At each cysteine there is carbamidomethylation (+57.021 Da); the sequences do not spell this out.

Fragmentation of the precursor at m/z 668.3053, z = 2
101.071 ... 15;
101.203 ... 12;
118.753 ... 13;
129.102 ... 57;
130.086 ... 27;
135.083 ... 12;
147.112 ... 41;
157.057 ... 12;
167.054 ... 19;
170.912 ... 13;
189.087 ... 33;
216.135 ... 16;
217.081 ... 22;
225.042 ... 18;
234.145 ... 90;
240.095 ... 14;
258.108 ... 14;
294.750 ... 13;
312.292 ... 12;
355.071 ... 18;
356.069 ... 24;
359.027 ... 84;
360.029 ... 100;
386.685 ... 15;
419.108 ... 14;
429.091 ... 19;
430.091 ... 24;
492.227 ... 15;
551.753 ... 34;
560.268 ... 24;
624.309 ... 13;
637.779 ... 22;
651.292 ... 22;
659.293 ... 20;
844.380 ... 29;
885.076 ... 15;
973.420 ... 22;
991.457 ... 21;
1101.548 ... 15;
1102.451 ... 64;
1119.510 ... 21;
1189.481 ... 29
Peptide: SEQEVRDEESK
Match confidence: 0.98
Modified residues: none
Molecular formula: C52H86N16O25
Theoretical neutral mass: 1334.5950 Da
Precursor mass error: +0.8 ppm
Share of listed intensity explained: 55%
Bond coverage: 6 of 10
Source protein: Delta(24)-sterol reductase (AXG93_3544s1030, A0A176VRE0)
Marked peaks: 101.07 immonium Q; 129.10 y1-H2O; 130.09 y1-NH3; 147.11 y1; 189.09 a2; 216.14 y2-H2O; 217.08 b2; 234.15 y2; 240.10 internal EQ-H2O; 258.11 internal EQ; 492.23 y4; 551.75 y9-NH3 2+; 560.27 y9 2+; 659.29 prec-H2O 2+; 844.38 b7; 973.42 b8; 991.46 y8; 1102.45 b9; 1119.51 y9; 1189.48 b10

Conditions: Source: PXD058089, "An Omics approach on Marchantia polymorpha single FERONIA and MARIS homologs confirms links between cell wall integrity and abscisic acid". The sample was prepared from Marchantia polymorpha. Experimental condition: run type: fraction series; material: thallus with rhizoids; pooled conditions: Tak-1, Tak-2, Mpfer-1, Mpmri-1; extract: strong cation exchange fractionation; fraction: SCX fraction 5. The peptides come from proteins digested with trypsin. Acquisition: HCD on Q Exactive Plus.